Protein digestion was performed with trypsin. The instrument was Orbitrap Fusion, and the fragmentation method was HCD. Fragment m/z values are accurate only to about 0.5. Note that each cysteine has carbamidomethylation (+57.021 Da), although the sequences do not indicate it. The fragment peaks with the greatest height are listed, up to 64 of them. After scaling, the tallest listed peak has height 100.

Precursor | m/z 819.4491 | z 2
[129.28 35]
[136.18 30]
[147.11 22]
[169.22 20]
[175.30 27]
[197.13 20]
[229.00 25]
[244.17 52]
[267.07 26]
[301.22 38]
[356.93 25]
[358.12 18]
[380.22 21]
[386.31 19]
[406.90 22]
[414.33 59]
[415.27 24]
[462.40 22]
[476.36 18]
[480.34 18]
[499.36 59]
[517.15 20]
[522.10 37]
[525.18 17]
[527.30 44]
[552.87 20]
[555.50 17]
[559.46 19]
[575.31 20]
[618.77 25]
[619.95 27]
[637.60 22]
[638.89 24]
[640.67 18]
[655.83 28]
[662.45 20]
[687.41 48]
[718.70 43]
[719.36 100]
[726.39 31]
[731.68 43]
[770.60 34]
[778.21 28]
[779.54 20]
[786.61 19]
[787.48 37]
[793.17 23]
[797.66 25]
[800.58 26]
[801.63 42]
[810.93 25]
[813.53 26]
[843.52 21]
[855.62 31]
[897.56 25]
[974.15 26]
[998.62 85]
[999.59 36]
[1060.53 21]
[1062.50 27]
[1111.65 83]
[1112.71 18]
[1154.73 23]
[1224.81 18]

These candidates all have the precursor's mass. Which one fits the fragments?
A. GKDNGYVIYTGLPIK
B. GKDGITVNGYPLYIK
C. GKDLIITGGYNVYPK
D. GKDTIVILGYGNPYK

C
Matched b and y ions stand at 6 for A, 4 for B, 14 for C and 7 for D.

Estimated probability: 99%
Annotation: 998.62 -> y9; 1111.65 -> y10; 414.33 -> b4; 244.17 -> y2; 527.30 -> b5; 301.22 -> b3; 999.59 -> y9 M+1; 129.28 -> y1-H2O; 855.62 -> b9; 136.18 -> Imm-Y; 897.56 -> y8; 147.11 -> y1; 169.22 -> b2-NH3; 386.31 -> a4; 1224.81 -> y11; 1112.71 -> y10 M+1; 640.67 -> b6